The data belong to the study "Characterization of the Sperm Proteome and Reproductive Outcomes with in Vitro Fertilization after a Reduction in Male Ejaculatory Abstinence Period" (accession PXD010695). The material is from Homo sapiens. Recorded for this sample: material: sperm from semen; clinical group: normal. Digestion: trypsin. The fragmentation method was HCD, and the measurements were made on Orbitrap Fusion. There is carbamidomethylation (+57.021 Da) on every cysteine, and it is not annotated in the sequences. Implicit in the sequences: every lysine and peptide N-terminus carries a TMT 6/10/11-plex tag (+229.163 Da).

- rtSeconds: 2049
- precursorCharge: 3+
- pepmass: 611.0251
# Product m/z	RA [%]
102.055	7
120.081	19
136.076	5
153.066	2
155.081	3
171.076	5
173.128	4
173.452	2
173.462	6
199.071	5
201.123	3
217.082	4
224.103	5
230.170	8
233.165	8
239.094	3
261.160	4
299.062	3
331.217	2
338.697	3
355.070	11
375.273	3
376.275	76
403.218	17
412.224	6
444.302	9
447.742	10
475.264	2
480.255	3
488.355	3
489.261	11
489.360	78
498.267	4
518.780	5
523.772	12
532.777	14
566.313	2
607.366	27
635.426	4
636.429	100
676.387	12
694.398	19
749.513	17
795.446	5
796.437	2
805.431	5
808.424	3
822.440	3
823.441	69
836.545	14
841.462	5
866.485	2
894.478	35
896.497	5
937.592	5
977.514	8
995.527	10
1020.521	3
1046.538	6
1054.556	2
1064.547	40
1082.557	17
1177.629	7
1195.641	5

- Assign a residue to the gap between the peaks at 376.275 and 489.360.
  The residue matching the gap of 113.085 is leucine or isoleucine (L/I), residue mass 113.084.

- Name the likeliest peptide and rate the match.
  TLYSEATSLFIK
Match confidence: high, 99%

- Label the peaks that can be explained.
  376.275	y1 +K
489.360	y2 +I
636.429	y3 +F
749.513	y4 +L
836.545	y5 +S
937.592	y6 +T
331.217	b1 +T
444.302	b2 +L
607.366	b3 +Y
694.398	b4 +S
823.441	b5 +E
894.478	b6 +A
995.527	b7 +T
1082.557	b8 +S
1195.641	b9 +L
676.387	b4-H2O
805.431	b5-H2O
977.514	b7-H2O
1064.547	b8-H2O
1177.629	b9-H2O
795.446	a5
866.485	a6
1054.556	a8
173.128	internal SL-CO
199.071	internal SE-H2O
201.123	internal SL
217.082	internal SE
233.165	internal LF-CO
261.160	internal LF
102.055	immonium E
120.081	immonium F
136.076	immonium Y
230.170	whole tag

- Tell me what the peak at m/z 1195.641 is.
  At m/z 1195.641: b9, corresponding to the first 9 residues (TLYSEATSL), charge 1+.